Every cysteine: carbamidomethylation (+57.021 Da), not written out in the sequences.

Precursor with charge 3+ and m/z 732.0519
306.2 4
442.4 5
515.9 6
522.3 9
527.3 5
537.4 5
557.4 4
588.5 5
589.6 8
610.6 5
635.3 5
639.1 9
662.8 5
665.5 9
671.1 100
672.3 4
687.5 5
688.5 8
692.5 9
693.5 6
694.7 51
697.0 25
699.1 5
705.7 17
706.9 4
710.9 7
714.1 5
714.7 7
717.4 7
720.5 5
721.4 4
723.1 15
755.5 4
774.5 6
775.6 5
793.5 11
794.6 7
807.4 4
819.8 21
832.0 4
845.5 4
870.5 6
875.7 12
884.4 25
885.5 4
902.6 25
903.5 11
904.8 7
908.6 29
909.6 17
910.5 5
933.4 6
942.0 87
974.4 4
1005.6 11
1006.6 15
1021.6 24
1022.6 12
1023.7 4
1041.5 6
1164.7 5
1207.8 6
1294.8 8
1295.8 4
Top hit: IAKDEGANAFFKGAWSNVLR, very strong
Modified residues: none | Elemental formula: C100H152N28O28 | Monoisotopic mass: 2193.1331 Da | Error: +0.4 ppm | Share of listed intensity explained: 39% | Cleavages seen: 10 of 19 | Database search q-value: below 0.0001 | Measured neutral mass: 2193.134 Da | Stretches of unproven order: K3-E5, G6-A7, N8-A9, S16-R20
Peak assignments: {"671.1": "y18³⁺", "694.7": "y19³⁺", "884.4": "y16²⁺ or y8-H2O", "902.6": "y8", "819.8": "y15²⁺", "903.5": "y8+i", "1005.6": "y18²⁺", "710.9": "b14²⁺", "774.5": "y6", "870.5": "b9", "515.9": "y9²⁺", "588.5": "y5", "662.8": "y11²⁺", "1164.7": "b11", "755.5": "y13²⁺", "845.5": "y7", "557.4": "b5"}

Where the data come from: The sample was taken from Mus musculus. Sample conditions: strain: C57BL/6J; material: soleus muscle; treatment: hindlimb unloading. Proteins were digested with trypsin. The measurements were made on LTQ Orbitrap Elite. The fragment scans are low resolution (about ±0.5 m/z).